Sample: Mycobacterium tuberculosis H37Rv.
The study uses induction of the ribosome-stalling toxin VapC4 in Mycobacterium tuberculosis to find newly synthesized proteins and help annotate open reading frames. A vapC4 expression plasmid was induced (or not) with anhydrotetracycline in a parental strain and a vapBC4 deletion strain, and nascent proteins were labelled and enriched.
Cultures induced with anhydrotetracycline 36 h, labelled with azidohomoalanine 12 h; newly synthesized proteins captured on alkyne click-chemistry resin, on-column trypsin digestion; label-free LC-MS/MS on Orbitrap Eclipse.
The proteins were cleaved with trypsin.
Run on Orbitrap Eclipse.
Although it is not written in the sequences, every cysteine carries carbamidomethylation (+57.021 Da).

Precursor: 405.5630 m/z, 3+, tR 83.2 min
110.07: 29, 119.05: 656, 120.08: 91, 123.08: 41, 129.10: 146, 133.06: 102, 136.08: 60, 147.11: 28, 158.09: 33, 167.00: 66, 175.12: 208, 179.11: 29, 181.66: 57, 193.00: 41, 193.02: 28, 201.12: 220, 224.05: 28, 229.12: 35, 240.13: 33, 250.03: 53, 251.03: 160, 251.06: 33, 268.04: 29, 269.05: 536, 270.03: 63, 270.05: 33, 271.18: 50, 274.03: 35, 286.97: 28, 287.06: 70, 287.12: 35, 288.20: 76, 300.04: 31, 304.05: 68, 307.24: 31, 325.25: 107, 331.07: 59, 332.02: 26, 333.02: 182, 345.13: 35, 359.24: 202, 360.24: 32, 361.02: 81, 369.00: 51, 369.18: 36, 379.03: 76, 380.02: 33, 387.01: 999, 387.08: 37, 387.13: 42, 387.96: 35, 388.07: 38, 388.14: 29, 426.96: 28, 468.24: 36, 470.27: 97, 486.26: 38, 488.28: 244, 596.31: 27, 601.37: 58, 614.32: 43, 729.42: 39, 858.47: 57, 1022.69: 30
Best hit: DLKEQLEALR (prob. 99%)
Monoisotopic mass: 1213.6667 Da; Error: +0.4 ppm; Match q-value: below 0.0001; Source protein: Chaperone protein ClpB (clpB, P9WPD1); Protein's organism: Mycobacterium tuberculosis; Residues whose order the peaks leave open: D1-L2
Matched peaks:
158.09  y1-NH3
175.12  y1
201.12  a2
229.12  b2
271.18  y2-NH3
288.20  y2
359.24  y3
468.24  b4-H2O
470.27  y4-H2O
486.26  b4
488.28  y4
596.31  b5-H2O
601.37  y5
614.32  b5
729.42  y6
858.47  y7